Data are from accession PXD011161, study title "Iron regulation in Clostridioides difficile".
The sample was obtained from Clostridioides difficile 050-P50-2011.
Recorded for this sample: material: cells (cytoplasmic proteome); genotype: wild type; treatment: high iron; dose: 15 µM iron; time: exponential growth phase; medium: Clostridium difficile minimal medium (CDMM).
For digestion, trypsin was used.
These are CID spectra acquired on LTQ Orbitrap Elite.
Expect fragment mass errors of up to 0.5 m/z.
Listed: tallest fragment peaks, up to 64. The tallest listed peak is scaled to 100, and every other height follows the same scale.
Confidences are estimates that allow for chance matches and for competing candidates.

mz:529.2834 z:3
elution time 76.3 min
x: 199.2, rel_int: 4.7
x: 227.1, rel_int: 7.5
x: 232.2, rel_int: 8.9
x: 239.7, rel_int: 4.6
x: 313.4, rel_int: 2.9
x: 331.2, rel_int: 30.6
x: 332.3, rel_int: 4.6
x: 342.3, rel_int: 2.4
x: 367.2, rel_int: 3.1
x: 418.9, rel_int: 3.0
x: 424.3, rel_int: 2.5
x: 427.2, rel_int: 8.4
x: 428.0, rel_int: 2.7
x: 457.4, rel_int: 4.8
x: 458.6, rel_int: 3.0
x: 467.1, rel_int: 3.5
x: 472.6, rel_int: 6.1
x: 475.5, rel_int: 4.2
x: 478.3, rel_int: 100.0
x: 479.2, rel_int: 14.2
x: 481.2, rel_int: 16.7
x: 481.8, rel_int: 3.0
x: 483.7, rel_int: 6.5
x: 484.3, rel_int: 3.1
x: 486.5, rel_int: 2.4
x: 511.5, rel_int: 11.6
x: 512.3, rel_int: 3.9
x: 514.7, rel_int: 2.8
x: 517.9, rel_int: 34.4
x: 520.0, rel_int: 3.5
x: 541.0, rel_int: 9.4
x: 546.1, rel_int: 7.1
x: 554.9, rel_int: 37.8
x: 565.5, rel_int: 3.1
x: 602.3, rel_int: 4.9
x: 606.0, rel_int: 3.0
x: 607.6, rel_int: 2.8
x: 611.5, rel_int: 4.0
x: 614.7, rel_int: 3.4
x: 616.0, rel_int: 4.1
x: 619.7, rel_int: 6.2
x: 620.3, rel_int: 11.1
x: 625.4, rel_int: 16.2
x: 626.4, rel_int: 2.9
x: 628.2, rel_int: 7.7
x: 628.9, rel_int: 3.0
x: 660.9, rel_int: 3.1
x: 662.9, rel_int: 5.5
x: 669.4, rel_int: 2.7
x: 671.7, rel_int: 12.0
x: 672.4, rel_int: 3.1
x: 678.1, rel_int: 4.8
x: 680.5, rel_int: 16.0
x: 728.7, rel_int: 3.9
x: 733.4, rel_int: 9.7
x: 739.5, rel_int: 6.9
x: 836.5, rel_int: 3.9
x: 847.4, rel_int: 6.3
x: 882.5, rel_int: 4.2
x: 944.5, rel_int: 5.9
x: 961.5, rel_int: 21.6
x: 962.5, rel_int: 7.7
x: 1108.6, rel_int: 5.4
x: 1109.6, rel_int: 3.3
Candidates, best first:
#1 ILETYLNNFFVGR (secure, 99%)
Modified residues: none
Molecular formula: C75H112N18O20
Precursor mass error: -1.0 ppm
Matched intensity: 63%
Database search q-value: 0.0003
Marked peaks: 199.2 a2, 232.2 y2, 331.2 y3, 367.2 b6 2+, 424.3 b7 2+, 427.2 y7 2+, 457.4 b4, 478.3 y4, 479.2 y4 iso1, 481.2 b8 2+, 554.9 b9 2+, 565.5 y9 2+, 602.3 b5-H2O, 616.0 y10 2+, 620.3 b5, 625.4 y5, 626.4 y5 iso1, 680.5 y11 2+, 733.4 b6, 739.5 y6, 847.4 b7, 944.5 b8-NH3, 961.5 b8, 962.5 b8 iso1, 1108.6 b9, 1109.6 b9 iso1